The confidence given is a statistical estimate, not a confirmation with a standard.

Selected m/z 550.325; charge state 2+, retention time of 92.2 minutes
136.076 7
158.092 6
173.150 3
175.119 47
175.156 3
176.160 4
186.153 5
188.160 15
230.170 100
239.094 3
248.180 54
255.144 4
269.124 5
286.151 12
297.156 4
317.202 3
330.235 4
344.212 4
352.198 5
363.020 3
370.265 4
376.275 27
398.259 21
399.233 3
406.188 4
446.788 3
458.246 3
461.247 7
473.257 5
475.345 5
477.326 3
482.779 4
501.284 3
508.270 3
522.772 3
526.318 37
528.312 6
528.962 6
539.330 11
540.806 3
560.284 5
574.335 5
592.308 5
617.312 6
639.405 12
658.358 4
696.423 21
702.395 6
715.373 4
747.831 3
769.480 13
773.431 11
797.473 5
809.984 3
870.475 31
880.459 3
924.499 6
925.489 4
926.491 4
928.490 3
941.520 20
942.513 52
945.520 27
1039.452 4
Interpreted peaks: 175.119 = y1 +R; 461.247 = y4 +GTQ; 574.335 = y5 +L; 702.395 = y6 +Q; 773.431 = y7 +A; 398.259 = b2 +(tmt)-PA; 526.318 = b3 +Q; 639.405 = b4 +L; 696.423 = b5 +G; 797.473 = b6 +T; 158.092 = y1-NH3; 286.151 = y2-NH3; 370.265 = a2; 769.480 = a6; 230.170 = intact tag
Best candidate: (tmt)-PAQLGTQR
Estimated confidence: confident
PTMs: a TMT 6/10/11-plex tag on the N-terminus
Formula: C44[13C]4H83N14[15N]O14
Cleavages seen: 7 of 7
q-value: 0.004
Protein match: 182 kDa tankyrase-1-binding protein (TNKS1BP1, Q9C0C2)

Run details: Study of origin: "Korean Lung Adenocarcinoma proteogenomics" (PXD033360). Sample organism: Homo sapiens. Sample conditions: material: lung tissue; clinical group: never-smoker lung adenocarcinoma without EGFR or ALK alteration; extract: tryptic peptides, high-pH reversed-phase fraction, global proteome; fraction: 18. Digested with trypsin. The measurements used Q Exactive as the mass spectrometer and HCD for fragmentation.